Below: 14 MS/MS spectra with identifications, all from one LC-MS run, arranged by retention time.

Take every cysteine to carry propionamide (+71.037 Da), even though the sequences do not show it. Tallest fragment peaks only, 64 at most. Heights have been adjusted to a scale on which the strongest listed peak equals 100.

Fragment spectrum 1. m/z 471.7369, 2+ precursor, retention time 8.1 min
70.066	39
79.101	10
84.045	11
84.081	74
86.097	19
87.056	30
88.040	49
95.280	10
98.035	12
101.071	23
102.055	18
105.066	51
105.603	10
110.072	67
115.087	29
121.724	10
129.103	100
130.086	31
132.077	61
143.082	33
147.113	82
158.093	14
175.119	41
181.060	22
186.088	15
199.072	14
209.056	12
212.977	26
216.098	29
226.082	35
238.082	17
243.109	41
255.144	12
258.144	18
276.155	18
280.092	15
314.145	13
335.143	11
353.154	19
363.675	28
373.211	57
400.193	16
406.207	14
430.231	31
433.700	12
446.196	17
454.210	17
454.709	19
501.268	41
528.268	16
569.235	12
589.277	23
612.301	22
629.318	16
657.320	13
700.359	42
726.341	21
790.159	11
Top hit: NQAQAGPEK (confidence 99%)
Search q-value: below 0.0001; Source protein: RUS family member 1 (RUSF1, G3N1G1); Residues the ladder does not order: N1-Q2
Peak labels:
147.113,y1
276.155,y2
373.211,y3
430.231,y4
501.268,y5
629.318,y6
700.359,y7
243.109,b2
314.145,b3
129.103,y1-H2O
130.086,y1-NH3
258.144,y2-H2O
612.301,y6-NH3
406.207,y8-NH3 2+
226.082,b2-NH3
87.056,a1
70.066,imm P
84.045,imm E-H2O
84.081,imm K-NH3
101.071,imm Q
102.055,imm E

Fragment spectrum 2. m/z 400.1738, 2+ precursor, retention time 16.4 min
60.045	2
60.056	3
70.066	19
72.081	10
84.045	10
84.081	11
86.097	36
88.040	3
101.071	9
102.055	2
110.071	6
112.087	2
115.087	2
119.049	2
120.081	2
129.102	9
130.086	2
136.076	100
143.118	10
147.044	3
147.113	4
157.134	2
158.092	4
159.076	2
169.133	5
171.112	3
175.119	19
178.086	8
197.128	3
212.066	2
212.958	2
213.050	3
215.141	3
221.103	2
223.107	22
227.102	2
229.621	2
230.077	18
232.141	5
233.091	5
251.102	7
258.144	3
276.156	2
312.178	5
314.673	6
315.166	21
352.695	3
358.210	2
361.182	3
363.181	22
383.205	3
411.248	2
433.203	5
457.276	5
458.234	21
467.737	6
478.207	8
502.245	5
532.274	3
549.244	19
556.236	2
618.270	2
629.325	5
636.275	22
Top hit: YSADGMR (confidence 99%)
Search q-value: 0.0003; Source protein: Leucine--tRNA ligase, cytoplasmic (LARS1, A0A3S5ZPT9); Residues the ladder does not order: G5-M6
Peak labels:
175.119,y1
363.181,y3
478.207,y4
549.244,y5
636.275,y6
251.102,b2
158.092,y1-NH3
618.270,y6-H2O
233.091,b2-H2O
223.107,a2
159.076,internal SA
60.045,imm S
88.040,imm D
112.087,imm R-NH3
136.076,imm Y

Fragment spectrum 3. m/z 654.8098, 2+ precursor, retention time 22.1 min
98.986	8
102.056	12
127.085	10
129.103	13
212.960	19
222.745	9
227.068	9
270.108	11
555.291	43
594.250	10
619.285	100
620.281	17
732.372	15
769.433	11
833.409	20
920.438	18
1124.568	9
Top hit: ASETSTIPAM(ox)ER (confidence 90%)
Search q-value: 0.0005; Source protein: Acyl-CoA dehydrogenase family member 10 (LOC511425, A0AAA9TJ26); Residues the ladder does not order: A1-T4, P8-R12
Peak labels:
619.285,y5
732.372,y6
833.409,y7
920.438,y8
555.291,y5-CH4SO
270.108,b3-H2O
102.056,imm E

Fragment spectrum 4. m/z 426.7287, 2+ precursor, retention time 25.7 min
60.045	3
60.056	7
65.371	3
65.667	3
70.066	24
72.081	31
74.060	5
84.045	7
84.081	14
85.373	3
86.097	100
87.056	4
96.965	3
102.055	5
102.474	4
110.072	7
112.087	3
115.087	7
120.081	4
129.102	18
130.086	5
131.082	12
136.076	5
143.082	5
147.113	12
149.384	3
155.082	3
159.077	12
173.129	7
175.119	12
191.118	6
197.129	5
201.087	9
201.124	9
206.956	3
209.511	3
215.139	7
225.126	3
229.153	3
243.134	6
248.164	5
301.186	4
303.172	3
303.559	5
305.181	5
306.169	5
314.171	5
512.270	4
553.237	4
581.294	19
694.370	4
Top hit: TGIETFGK (confidence 85%)
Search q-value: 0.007; Source protein: methenyltetrahydrofolate cyclohydrolase (MTHFD2L, A0A3Q1N3G9); Residues the ladder does not order: T1-G2, E4-G7
Peak labels:
147.113,y1
581.294,y5
694.370,y6
159.077,b2
129.102,y1-H2O
130.086,y1-NH3
74.060,a1
131.082,a2
84.045,imm E-H2O
84.081,imm K-NH3
86.097,imm L/I
102.055,imm E
120.081,imm F

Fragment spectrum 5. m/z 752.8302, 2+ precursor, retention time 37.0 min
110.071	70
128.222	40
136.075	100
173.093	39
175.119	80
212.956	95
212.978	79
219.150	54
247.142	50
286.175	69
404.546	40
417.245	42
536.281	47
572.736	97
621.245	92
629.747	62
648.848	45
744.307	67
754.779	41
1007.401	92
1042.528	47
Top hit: VFNHNDMDDLER (confidence 90%)
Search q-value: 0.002; Source protein: Serine palmitoyltransferase 1 (SPTLC1, Q3MHG1); Residues the ladder does not order: V1-F2, N5-D9, L10-E11
Peak labels:
175.119,y1
417.245,y3
1007.401,y8
572.736,y9 2+
247.142,b2
621.245,y10-NH3 2+
219.150,a2
744.307,p-NH3 2+
110.071,imm H

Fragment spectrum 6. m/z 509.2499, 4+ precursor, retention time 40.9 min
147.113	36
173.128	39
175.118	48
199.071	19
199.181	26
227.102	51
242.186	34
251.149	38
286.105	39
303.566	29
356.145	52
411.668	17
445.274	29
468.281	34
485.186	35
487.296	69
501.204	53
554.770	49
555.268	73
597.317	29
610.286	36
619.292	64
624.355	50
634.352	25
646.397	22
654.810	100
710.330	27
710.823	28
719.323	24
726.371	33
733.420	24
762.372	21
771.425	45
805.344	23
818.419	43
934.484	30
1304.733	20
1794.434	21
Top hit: KLPEEEAECYFHSRPK (confidence 99%)
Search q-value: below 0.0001; Source protein: Pyridoxine-5'-phosphate oxidase (PNPO, Q5E9K3); Residues the ladder does not order: K1-L2, P3-E4, S13-P15
Peak labels:
147.113,y1
487.296,y4
624.355,y5
771.425,y6
934.484,y7
554.770,y8 2+
619.292,y9 2+
654.810,y10 2+
242.186,b2
468.281,b4
597.317,b5
726.371,b6
610.286,y9-H2O 2+
710.330,y11-H2O 2+
710.823,y11-NH3 2+
227.102,internal PE
356.145,internal PEE
485.186,internal CYF

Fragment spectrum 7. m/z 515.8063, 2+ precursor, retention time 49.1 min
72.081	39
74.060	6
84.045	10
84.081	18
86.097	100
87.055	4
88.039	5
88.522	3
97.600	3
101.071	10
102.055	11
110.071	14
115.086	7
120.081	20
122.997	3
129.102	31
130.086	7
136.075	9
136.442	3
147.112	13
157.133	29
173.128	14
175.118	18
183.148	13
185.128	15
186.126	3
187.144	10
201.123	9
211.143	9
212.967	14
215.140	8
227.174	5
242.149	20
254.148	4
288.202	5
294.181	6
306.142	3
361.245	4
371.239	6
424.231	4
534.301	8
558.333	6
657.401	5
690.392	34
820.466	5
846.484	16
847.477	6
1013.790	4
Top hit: ALGVGVYPVR (confidence 99%)
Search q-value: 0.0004; Source protein: Phosphatidylinositol transfer protein membrane associated 1 (PITPNM1, A0AAA9TJJ3); Residues the ladder does not order: A1-L2, G5-V6, P8-V9
Peak labels:
175.118,y1
371.239,y3
534.301,y4
690.392,y6
846.484,y8
185.128,b2
242.149,b3
157.133,a2
72.081,imm V
86.097,imm L/I
136.075,imm Y

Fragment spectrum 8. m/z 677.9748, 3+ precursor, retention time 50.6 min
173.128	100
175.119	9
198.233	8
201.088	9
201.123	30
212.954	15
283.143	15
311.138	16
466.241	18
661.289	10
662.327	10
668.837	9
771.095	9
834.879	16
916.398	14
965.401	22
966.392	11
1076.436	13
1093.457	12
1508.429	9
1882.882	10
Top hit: TVYFAEEVQCEGSSFHK (confidence 90%)
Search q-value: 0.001; Source protein: Cysteine and glycine-rich protein 1 (CSRP1, Q3MHY1); Residues the ladder does not order: T1-V2, F4-E6, E7-V8, C10-E11, G12-K17
Peak labels:
662.327,y6
965.401,y8
1093.457,y9
661.289,y11 2+
834.879,y14 2+
916.398,y15 2+
201.123,b2
1076.436,y9-NH3
173.128,a2
201.088,internal AE
283.143,internal YF-CO
311.138,internal YF

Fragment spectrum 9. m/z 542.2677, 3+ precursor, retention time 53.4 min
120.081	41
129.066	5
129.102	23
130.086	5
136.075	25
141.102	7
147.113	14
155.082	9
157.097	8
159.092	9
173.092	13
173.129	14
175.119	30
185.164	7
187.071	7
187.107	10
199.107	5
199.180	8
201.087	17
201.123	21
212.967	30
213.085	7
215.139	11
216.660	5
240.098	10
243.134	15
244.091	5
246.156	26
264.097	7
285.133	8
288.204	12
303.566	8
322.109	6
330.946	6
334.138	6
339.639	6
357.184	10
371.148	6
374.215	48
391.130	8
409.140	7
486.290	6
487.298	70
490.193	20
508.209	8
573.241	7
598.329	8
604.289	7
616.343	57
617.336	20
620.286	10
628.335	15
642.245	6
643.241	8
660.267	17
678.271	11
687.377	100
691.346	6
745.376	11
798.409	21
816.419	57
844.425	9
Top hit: SSM(ox)SVTSLEAELQAR (confidence 99%)
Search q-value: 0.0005; Source protein: Sideroflexin-1 (SFXN1, Q5E9M8); Residues the ladder does not order: S1-M3, T6-L8
Peak labels:
175.119,y1
246.156,y2
374.215,y3
487.298,y4
616.343,y5
687.377,y6
816.419,y7
322.109,b3
409.140,b4
508.209,b5
357.184,y3-NH3
598.329,y5-H2O
798.409,y7-H2O
391.130,b4-H2O
490.193,b5-H2O
678.271,b7-H2O
745.376,b8-CH4SO
173.092,internal EA-CO
173.129,internal VT-CO
187.107,internal SV
201.087,internal EA
201.123,internal VT
215.139,internal LE-CO
243.134,internal LE

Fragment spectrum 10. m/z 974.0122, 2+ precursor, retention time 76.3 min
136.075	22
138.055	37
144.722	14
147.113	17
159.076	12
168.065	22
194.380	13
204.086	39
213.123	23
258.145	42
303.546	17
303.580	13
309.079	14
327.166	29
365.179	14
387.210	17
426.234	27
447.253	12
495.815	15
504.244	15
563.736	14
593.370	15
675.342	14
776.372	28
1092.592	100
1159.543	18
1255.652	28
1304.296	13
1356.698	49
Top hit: SAVFSVTYPSSDIYLVAK (confidence 90%)
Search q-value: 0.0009; Source protein: Dedicator of cytokinesis 8 (DOCK8, E1BNA6); Residues the ladder does not order: S1-A2, F4-V6, P9-I13, Y14-A17
Peak labels:
147.113,y1
593.370,y5
1092.592,y10
1255.652,y11
1356.698,y12
159.076,b2
258.145,b3
387.210,b4-H2O
136.075,imm Y

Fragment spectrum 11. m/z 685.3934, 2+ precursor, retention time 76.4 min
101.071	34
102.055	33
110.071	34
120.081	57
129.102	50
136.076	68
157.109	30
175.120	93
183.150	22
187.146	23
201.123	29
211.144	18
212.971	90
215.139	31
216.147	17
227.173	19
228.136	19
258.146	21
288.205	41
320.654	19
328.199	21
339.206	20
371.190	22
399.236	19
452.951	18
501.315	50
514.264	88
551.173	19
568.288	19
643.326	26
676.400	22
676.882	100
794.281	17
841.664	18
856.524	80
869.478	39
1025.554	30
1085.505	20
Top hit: RLEDILEGVGLR (confidence 99%)
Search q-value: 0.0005; Source protein: Haloacid dehalogenase-like hydrolase domain-containing protein 3 (HDHD3, Q5E9D6); Residues the ladder does not order: R1-E3, I5-E7, G8-V9
Peak labels:
175.120,y1
288.205,y2
501.315,y5
856.524,y8
399.236,b3
514.264,b4
869.478,b7
1025.554,b9
157.109,y1-H2O
328.199,y3-NH3
676.400,p-H2O 2+
676.882,p-NH3 2+
102.055,imm E

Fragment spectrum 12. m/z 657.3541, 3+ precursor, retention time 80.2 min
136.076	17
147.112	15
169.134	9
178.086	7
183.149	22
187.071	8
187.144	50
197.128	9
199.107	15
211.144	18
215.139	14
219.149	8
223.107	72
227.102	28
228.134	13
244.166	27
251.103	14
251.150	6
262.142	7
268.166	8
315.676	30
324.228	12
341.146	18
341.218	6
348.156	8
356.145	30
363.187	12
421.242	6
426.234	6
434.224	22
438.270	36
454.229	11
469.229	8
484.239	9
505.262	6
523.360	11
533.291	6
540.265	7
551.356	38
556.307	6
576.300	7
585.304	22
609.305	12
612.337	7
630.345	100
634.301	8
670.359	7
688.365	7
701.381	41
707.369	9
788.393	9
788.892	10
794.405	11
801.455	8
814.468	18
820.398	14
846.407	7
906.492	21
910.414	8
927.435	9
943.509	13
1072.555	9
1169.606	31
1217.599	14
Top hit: SYPILNIPEELAPVATDK (confidence 99%)
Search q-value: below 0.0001; Source protein: Carboxylic ester hydrolase (BREH1, F6RL89); Residues the ladder does not order: S1-Y2, I4-N6
Peak labels:
147.112,y1
262.142,y2
363.187,y3
434.224,y4
533.291,y5
630.345,y6
315.676,y6 2+
701.381,y7
814.468,y8
943.509,y9
1072.555,y10
1169.606,y11
585.304,y11 2+
251.103,b2
348.156,b3
688.365,b6
801.455,b7
612.337,y6-H2O
576.300,y11-H2O 2+
556.307,b5-H2O
670.359,b6-H2O
223.107,a2
169.134,internal PV-CO
183.149,internal PI-CO
197.128,internal PV
199.107,internal PE-CO
211.144,internal PI
227.102,internal PE
228.134,internal LN
268.166,internal APV
324.228,internal PIL
341.218,internal ILN
356.145,internal PEE
438.270,internal PILN
454.229,internal NIPE
469.229,internal IPEE
484.239,internal PVATD
540.265,internal PEELA
551.356,internal PILNI
136.076,imm Y
Another precursor seems to contribute: LHDEIHTVVVSSSGPTFSVEVDGSK, 4+, precursor 657.33. Ions: b2 251.150, y5 505.262, y6 634.301, y8 820.398, b7 846.407

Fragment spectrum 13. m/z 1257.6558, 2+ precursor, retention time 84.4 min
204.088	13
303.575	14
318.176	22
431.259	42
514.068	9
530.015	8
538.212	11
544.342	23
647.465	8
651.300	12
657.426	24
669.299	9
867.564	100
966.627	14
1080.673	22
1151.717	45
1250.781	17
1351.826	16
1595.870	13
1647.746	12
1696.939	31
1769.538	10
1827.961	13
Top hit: EELDSLMTDETVANVPILILGNK (confidence 99%)
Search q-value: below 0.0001; Source protein: Small COPII coat GTPase SAR1B (SAR1B, Q3T0T7); Residues the ladder does not order: E1-L6, D9-E10, P16-I17, G21-K23
Peak labels:
318.176,y3
431.259,y4
544.342,y5
657.426,y6
867.564,y8
966.627,y9
1080.673,y10
1151.717,y11
1250.781,y12
1351.826,y13
1595.870,y15
1696.939,y16
1827.961,y17
1647.746,b15
669.299,b6-H2O

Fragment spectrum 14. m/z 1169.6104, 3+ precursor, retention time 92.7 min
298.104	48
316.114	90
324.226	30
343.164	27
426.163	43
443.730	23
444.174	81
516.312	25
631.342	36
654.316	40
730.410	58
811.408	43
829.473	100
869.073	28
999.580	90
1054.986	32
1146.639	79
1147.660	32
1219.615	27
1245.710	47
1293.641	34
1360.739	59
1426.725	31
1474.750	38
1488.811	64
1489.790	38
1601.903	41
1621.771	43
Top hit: (ac)-ADSQPLLSLDGDPVAAEALLQDVFGIVVDEVIR (confidence 90%)
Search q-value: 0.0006; Source protein: Cysteine sulfinic acid decarboxylase (CSAD, A0AAA9T8U5); Residues the ladder does not order: A1-S3, P5-L6, L7-L19, G25-I26, E30-R33
Peak labels:
516.312,y4
631.342,y5
730.410,y6
829.473,y7
999.580,y9
1146.639,y10
1245.710,y11
1360.739,y12
1488.811,y13
1601.903,y14
316.114,b3
444.174,b4
654.316,b6
298.104,b3-H2O
426.163,b4-H2O
324.226,internal PLL

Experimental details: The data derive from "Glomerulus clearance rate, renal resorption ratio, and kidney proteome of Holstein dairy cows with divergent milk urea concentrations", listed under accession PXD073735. The analysed material came from Bos taurus. Sample details: strain: German Holstein; material: kidney cortex and medulla; medium: total mixed ration, 15% crude protein. Enzymatic digestion was performed using trypsin. Instrument for these spectra: Q Exactive HF.